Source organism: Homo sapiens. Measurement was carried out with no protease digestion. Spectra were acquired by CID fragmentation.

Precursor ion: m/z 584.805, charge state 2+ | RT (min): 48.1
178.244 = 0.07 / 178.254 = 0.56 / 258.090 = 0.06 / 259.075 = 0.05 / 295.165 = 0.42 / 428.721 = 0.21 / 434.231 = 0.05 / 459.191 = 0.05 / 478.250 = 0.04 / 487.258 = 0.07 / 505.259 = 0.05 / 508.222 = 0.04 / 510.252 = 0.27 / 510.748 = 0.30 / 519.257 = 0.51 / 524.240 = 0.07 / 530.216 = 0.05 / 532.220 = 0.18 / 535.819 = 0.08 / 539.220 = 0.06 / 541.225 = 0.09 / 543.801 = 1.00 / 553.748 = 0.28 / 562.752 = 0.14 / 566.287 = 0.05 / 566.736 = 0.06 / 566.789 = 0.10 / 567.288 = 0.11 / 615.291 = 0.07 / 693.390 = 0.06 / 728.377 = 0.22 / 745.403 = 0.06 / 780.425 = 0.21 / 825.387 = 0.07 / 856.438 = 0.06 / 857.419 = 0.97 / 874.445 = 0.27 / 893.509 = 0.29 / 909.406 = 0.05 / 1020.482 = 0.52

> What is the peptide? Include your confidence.
1. QM[Oxidation]ISRIEYI (confidence 99%)

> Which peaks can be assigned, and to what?
857.419 [b7-NH3+], 1020.482 [b8-NH3+], 519.257 [b8++], 295.165 [y2+], 510.748 [b8-NH3++], 893.509 [y7+], 874.445 [b7+], 510.252 [b8-H2O++], 728.377 [b6-NH3+], 428.721 [b7-H2O++], 780.425 [y6+], 615.291 [b5-NH3+], 745.403 [b6+], 258.090 [b2-H2O+], 856.438 [b7-H2O+], 693.390 [y5+], 259.075 [b2-NH3+], 459.191 [b4-NH3+]